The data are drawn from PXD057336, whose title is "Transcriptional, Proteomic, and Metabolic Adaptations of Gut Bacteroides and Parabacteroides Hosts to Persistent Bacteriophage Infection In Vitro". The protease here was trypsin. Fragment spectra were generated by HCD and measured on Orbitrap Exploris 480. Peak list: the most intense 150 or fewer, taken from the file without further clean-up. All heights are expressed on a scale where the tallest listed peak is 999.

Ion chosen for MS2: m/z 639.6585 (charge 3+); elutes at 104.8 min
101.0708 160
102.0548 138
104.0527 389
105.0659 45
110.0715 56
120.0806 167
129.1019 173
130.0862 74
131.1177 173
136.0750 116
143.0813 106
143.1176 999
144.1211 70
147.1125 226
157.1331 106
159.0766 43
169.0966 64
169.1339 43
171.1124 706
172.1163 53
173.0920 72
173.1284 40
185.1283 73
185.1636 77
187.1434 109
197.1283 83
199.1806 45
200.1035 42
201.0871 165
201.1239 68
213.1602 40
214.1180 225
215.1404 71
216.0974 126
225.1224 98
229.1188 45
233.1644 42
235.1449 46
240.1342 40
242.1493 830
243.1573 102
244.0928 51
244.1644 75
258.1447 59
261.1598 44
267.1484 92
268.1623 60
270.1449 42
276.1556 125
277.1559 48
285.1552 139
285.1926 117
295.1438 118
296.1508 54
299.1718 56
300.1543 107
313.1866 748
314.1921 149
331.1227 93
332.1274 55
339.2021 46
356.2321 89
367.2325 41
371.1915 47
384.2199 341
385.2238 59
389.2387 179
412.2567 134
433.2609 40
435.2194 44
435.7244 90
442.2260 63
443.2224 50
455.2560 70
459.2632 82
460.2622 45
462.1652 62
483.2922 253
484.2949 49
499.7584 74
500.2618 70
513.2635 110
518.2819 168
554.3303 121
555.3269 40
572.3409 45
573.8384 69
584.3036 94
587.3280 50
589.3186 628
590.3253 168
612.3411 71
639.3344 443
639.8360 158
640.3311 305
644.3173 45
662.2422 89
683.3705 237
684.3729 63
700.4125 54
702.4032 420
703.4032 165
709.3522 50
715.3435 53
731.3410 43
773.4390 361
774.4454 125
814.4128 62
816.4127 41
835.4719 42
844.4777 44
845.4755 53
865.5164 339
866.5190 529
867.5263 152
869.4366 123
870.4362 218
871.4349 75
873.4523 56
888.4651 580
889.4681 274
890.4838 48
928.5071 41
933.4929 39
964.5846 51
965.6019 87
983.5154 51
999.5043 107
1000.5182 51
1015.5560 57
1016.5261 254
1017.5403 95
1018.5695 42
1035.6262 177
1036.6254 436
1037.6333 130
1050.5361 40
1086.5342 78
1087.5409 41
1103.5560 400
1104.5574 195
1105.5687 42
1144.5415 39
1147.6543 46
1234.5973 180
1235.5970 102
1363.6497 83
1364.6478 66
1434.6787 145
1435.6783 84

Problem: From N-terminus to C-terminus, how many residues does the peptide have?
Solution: It has 19 residues.

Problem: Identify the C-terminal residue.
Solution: Lysine (K).

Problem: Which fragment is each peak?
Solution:
| m/z | ion |
|---|---|
| 101.0708 | immonium Q |
| 102.0548 | immonium E |
| 104.0527 | immonium M |
| 129.1019 | y1-H2O |
| 130.0862 | y1-NH3 |
| 143.0813 | internal AA |
| 143.1176 | a2 |
| 144.1211 | a2 isotope |
| 147.1125 | y1 |
| 157.1331 | internal AI-CO |
| 171.1124 | b2 |
| 172.1163 | b2 isotope |
| 173.0920 | internal AE-CO |
| 185.1283 | internal AI |
| 201.0871 | internal AE |
| 214.1180 | internal AAA |
| 216.0974 | internal SQ |
| 242.1493 | b3 |
| 244.0928 | internal QD |
| 258.1447 | y2-H2O |
| 276.1556 | y2 |
| 277.1559 | y2 isotope |
| 285.1926 | a4 |
| 300.1543 | internal VAE |
| 313.1866 | b4 |
| 314.1921 | b4 isotope |
| 331.1227 | internal SQD |
| 332.1274 | internal AEM |
| 371.1915 | internal AVAE |
| 384.2199 | b5 |
| 385.2238 | b5 isotope |
| 389.2387 | y3 |
| 462.1652 | internal MSQD |
| 483.2922 | b6 |
| 484.2949 | b6 isotope |
| 499.7584 | y9-H2O++ |
| 500.2618 | y9-H2O++ isotope |
| 518.2819 | y4 |
| 554.3303 | b7 |
| 589.3186 | y5 |
| 590.3253 | y5 isotope |
| 683.3705 | b8 |
| 684.3729 | b8 isotope |
| 702.4032 | y6 |
| 703.4032 | y6 isotope |
| 773.4390 | y7 |
| 774.4454 | y7 isotope |
| 814.4128 | b9 |
| 888.4651 | y8 |
| 889.4681 | y8 isotope |
| 999.5043 | y9-NH3 |
| 1016.5261 | y9 |
| 1086.5342 | y10-NH3 |
| 1087.5409 | y10-NH3 isotope |
| 1103.5560 | y10 |
| 1104.5574 | y10 isotope |
| 1105.5687 | y10 2nd isotope |
| 1234.5973 | y11 |
| 1235.5970 | y11 isotope |
| 1363.6497 | y12 |
| 1364.6478 | y12 isotope |
| 1434.6787 | y13 |
| 1435.6783 | y13 isotope |

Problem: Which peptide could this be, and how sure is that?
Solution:
  AVAAAVAEMSQDAIAELEK [99%]
Probably mixed in: IQAVPTFILFK/2 at m/z 638.89, with b4 412.2567, y7 865.5164, y8 964.5846, y9 1035.6262